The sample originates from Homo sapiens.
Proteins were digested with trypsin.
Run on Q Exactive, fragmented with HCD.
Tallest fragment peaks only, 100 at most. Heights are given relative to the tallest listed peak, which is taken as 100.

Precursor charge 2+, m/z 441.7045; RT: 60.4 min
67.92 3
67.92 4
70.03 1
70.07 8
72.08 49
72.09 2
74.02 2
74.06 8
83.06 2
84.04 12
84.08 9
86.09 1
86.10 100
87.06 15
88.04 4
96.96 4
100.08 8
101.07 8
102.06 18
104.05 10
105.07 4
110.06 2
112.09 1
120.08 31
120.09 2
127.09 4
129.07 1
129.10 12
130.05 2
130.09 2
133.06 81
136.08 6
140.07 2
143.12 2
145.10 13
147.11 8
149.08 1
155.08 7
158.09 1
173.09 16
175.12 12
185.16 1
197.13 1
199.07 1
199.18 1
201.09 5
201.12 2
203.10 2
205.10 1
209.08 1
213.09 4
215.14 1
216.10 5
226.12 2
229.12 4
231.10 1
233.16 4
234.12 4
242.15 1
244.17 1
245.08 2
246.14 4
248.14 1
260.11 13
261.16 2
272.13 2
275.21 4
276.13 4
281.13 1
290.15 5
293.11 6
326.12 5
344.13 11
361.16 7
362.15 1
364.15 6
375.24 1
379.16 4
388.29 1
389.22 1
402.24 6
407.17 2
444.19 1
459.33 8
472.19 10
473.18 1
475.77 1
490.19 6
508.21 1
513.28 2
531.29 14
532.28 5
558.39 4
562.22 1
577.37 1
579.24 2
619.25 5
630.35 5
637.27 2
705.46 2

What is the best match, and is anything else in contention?
ETMQFLN
Chance of being right: 85%

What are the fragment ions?
- 74.06: T immonium
- 84.04: E-H2O immonium
- 86.10: L/I immonium
- 87.06: N immonium
- 101.07: Q immonium
- 102.06: a1
- 104.05: M immonium
- 120.08: F immonium
- 133.06: y1
- 203.10: a2
- 213.09: b2-H2O
- 229.12: y2-NH3
- 231.10: b2
- 233.16: internal FL-CO
- 246.14: y2
- 248.14: internal QF-CO
- 260.11: internal MQ
- 261.16: internal FL
- 276.13: internal QF
- 344.13: b3-H2O
- 361.16: internal TMQ
- 389.22: internal QFL
- 472.19: b4-H2O
- 490.19: b4
- 619.25: b5-H2O
- 637.27: b5

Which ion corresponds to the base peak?
m/z 86.10 is L/I immonium: the immonium ion of leucine or isoleucine.

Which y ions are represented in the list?
y1 and y2.

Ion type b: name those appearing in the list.
b2, b4 and b5.